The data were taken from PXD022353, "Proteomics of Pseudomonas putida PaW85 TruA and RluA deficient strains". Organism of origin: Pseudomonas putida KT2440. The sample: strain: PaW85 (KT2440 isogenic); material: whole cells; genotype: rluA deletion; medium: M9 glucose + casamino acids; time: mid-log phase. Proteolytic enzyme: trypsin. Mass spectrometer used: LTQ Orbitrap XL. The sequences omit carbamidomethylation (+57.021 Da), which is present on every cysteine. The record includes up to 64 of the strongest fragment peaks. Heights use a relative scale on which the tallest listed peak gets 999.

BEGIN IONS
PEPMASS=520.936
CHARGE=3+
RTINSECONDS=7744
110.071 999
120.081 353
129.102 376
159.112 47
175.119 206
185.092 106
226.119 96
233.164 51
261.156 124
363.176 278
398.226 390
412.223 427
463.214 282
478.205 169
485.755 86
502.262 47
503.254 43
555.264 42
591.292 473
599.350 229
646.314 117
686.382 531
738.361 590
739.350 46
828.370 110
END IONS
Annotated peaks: 175.119 -> y1, 363.176 -> y3, 478.205 -> y4, 591.292 -> y5, 738.361 -> y6, 646.314 -> y11 2+, 599.350 -> b5, 686.382 -> b6, 412.223 -> b7 2+, 485.755 -> b8 2+, 110.071 -> imm. H, 120.081 -> imm. F
Match: RLSIESHFIDGMR
Match confidence: 0.99
Intensity explained: 72%
Bonds covered: 8 of 12
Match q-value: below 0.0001
Protein: Acetylglutamate kinase (argB, P59300)
Protein positions: 78-90
Taxon: Pseudomonas putida
Precursor neutral mass: 1559.786 Da